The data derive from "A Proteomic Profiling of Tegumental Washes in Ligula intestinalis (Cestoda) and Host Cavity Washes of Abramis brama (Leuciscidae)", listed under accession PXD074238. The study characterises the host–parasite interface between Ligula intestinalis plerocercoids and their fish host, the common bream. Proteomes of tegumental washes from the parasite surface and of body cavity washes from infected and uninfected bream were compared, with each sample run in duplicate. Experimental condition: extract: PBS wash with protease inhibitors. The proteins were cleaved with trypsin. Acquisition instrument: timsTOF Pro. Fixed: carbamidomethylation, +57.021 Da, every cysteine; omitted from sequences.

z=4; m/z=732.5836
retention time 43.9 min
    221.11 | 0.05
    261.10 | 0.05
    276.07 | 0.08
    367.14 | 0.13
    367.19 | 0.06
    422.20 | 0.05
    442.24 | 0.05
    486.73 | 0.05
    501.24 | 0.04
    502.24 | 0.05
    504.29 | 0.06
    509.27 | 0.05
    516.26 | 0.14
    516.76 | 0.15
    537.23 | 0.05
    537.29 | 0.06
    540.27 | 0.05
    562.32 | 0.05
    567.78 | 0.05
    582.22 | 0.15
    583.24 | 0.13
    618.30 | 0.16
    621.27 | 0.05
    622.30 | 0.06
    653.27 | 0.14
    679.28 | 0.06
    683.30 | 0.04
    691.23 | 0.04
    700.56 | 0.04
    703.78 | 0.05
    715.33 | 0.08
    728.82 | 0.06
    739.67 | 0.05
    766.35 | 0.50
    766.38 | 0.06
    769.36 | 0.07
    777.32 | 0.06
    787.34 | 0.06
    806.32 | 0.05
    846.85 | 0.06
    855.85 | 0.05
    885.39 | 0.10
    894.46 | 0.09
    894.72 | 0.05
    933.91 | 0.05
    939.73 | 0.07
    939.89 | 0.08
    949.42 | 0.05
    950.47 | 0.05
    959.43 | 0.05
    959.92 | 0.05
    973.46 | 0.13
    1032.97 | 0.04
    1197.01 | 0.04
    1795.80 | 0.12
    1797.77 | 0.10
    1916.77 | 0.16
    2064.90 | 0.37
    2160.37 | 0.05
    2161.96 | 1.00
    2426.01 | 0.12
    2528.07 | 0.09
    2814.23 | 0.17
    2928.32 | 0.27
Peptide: LASQHNDPHMCDFIETHYLDEQVK (confidence 0.90)
Elemental formula: C126H187N35O42S2
Intensity explained: 49%
Backbone bonds with an ion: 11 of 23
Order taken from the database: A2-Q4, N6-D7, H9-D12, I14-T16, Y18-L19, D20-Q22, V23-K24
Explained peaks: y17 = 2161.96 | b7 = 766.35 | y16 = 2064.90 | y23 = 2814.23 | y5 = 618.30 | y8^2+ isotope = 516.76 | y8^2+ = 516.26 | int. HND = 367.14 | y7 = 894.46 | y20 = 2528.07 | b16-18^2+ = 939.89 | b13^2+ = 777.32 | b5 = 537.29 | y10-18^2+ = 622.30 | b22^3+ = 894.72 | b12^2+ = 703.78 | y16^2+ = 1032.97